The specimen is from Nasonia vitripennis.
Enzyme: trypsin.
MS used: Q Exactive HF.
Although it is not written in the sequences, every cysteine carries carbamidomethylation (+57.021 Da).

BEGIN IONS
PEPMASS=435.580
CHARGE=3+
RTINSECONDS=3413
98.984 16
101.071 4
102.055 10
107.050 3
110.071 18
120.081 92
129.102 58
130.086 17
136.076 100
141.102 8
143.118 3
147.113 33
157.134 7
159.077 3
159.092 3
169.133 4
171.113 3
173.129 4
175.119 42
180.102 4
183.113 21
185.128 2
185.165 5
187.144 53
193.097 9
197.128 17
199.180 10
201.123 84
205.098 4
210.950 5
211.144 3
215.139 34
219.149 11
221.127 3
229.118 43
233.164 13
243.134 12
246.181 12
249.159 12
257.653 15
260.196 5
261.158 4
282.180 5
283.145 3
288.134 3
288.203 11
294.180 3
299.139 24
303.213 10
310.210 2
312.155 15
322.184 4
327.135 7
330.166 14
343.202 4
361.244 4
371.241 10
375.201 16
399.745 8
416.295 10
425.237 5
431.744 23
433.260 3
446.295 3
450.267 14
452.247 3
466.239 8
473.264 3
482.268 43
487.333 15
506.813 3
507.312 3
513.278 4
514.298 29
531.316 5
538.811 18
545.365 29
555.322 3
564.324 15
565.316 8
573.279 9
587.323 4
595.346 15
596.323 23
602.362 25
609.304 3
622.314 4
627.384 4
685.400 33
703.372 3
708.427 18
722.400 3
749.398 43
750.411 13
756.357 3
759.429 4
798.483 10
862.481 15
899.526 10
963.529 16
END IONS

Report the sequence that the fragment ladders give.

The precursor appears at m/z 435.580 with charge 3+; its neutral mass is 1303.718 Da.

Starting from water plus a proton (19.018), the y series reads from the C-terminus:
y1 175.119: +156.101 = R
y2 303.213: +128.094 = K
y3 416.295: +113.082 = L/I
y4 487.333: +71.038 = A
y5 602.362: +115.029 = D
y6 749.398: +147.036 = M(+15.99)
y7 862.481: +113.083 = L/I
y8 963.529: +101.048 = T
MH+ minus the last y ion: 341.20 = an unresolved gap

Start at 1.007 (a proton) and follow the b series from the N-terminus:
b2 229.118: +228.111 = a mass that would fit D + L/I, or E + V, or M + P
b ion 703.372: +474.254 = an unresolved gap

b 229.118 plus y 963.529 differs from the neutral mass plus two protons by 113.09 = L/I

So far the sequence reads <228.111>LTLM(+15.99)DALKR, with masses in place of the unread parts. Leu and Ile weigh the same, so both are written L.

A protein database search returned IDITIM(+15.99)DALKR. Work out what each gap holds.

228.111 = ID (calculated 228.111)
The peptide's calculated mass is 1303.717 Da.

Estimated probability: 99%
Peak labels: 175.119 [y1]; 201.123 [a2]; 229.118 [b2]; 303.213 [y2]; 312.155 [int. DIT-H2O]; 330.166 [int. DIT]; 343.202 [y6-CH4SO++]; 375.201 [y6++]; 399.745 [y7-CH4SO++]; 416.295 [y3]; 425.237 [b4-H2O]; 431.744 [y7++]; 450.267 [y8-CH4SO++]; 473.264 [y8-H2O++]; 482.268 [y8++]; 487.333 [y4]; 506.813 [y9-CH4SO++]; 507.312 [y9-CH4SO++ 13C]; 538.811 [y9++]; 564.324 [y10-CH4SO++]; 587.323 [y10-H2O++]; 596.323 [y10++]; 602.362 [y5]; 685.400 [y6-CH4SO]; 703.372 [b6]; 749.398 [y6]; 798.483 [y7-CH4SO]; 862.481 [y7]; 899.526 [y8-CH4SO]; 963.529 [y8]